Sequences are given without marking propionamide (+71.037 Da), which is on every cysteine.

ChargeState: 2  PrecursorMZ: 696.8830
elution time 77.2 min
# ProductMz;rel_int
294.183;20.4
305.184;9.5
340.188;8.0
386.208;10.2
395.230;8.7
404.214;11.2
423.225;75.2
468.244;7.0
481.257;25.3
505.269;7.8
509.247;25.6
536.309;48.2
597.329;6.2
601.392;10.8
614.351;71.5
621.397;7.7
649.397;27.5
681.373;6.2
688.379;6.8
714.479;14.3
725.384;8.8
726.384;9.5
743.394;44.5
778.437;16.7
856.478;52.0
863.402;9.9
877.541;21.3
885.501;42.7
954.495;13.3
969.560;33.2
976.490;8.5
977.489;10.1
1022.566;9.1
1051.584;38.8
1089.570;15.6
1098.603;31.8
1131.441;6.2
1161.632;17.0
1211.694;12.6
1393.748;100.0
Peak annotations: 601.392 (y(5)); 714.479 (y(6) +I); 877.541 (y(7) +Y); 1051.584 (y(8) +C); 1161.632 (y(9)-H2O); 688.379 (precursor-NH3(2+))
Suggested sequence: AAAQCYIDLIIK 90%
Modified residues: only the fixed ones
Theoretical neutral mass: 1391.7483 Da
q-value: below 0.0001
Protein's organism: Homo sapiens
Observed mass: 1391.751 Da

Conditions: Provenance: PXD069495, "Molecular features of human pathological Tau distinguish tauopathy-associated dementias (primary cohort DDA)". Sampled organism(s): Homo sapiens. Sample conditions: material: cerebral cortex; clinical group: chronic traumatic encephalopathy; extract: sarkosyl-insoluble fraction. The protein sample was treated with trypsin for digestion. Data acquired on timsTOF Pro.